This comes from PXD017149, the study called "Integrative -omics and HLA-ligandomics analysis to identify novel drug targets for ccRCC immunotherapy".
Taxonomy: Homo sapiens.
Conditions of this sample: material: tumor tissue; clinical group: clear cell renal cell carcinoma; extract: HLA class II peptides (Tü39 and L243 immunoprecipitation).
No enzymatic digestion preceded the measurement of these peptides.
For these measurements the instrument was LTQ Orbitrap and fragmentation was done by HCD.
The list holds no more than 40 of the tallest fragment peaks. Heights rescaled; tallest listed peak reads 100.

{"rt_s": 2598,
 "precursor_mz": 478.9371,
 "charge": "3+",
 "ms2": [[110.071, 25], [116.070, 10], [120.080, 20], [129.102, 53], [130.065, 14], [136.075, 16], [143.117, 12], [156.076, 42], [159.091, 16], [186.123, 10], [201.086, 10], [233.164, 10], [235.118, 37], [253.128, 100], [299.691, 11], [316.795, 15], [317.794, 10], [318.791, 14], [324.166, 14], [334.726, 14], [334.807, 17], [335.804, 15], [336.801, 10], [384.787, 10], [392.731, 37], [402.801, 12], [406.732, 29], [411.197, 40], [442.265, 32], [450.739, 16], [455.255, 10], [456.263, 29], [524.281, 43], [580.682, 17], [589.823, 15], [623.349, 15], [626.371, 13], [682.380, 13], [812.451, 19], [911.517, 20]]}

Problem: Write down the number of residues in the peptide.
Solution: Residue count: 13.

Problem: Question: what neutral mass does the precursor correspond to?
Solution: Mass (neutral) 1433.789 Da, computed as (m/z − 1.00728) × 3.

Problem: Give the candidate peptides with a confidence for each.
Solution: AGKNRVWVISAPH, probability 0.99

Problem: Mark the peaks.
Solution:
  253.128 y2+
  524.281 y5+
  156.076 y1+
  411.197 y4+
  235.118 y2-H2O+
  456.263 b8++
  406.732 b7++
  110.071 imm. H
  911.517 b8+
  120.080 b3-H2O++
  812.451 b7+
  159.091 imm. W
  589.823 y10++
  623.349 y6+
  324.166 y3+
  626.371 b6+
  682.380 y12++
  455.255 y12+++
  186.123 internal-GK